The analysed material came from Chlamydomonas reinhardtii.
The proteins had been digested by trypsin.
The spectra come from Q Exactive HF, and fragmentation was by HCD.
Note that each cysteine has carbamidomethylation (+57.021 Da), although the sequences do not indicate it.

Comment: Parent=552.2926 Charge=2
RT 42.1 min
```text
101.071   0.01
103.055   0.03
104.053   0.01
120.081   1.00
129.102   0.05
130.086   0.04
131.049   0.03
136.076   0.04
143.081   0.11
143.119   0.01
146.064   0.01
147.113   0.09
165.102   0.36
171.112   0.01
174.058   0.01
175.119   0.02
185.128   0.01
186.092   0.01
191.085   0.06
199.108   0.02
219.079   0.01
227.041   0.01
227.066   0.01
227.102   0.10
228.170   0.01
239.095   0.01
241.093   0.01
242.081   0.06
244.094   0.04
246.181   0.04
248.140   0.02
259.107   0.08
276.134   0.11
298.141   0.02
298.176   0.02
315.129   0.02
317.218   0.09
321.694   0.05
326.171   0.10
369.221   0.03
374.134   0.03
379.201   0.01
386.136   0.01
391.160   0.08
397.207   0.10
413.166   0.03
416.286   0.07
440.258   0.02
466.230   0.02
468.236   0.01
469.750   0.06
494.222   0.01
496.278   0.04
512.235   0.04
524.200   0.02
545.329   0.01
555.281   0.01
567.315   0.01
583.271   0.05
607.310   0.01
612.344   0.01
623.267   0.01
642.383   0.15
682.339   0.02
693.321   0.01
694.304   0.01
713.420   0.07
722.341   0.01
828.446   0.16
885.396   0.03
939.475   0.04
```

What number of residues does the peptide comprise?
Peptide length = 10 residues.

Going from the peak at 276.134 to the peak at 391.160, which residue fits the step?
Difference 115.026, in line with aspartate (D) (residue mass 115.027).

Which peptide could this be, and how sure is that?
FQDAPEVAVK 99%

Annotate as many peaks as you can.
147.11 → y1+
246.18 → y2+
317.22 → y3+
416.29 → y4+
545.33 → y5+
642.38 → y6+
321.69 → y6++
713.42 → y7+
828.45 → y8+
276.13 → b2+
391.16 → b3+
129.10 → y1-H2O+
130.09 → y1-NH3+
228.17 → y2-H2O+
469.75 → y9-H2O++
259.11 → b2-NH3+
374.13 → b3-NH3+
248.14 → a2+
143.12 → internal VA-CO
171.11 → internal VA
199.11 → internal PE-CO
227.10 → internal PE
244.09 → internal QD
298.14 → internal APE
315.13 → internal QDA
326.17 → internal PEV
397.21 → internal APEV
413.17 → internal DAPE
496.28 → internal PEVAV
101.07 → Imm-Q
120.08 → Imm-F
Likely co-fragmented peptide: SMYDVETMK (2+), giving b2+ 219.08, y3+ 379.20, y5+ 607.31, y6+ 722.34, y7+ 885.40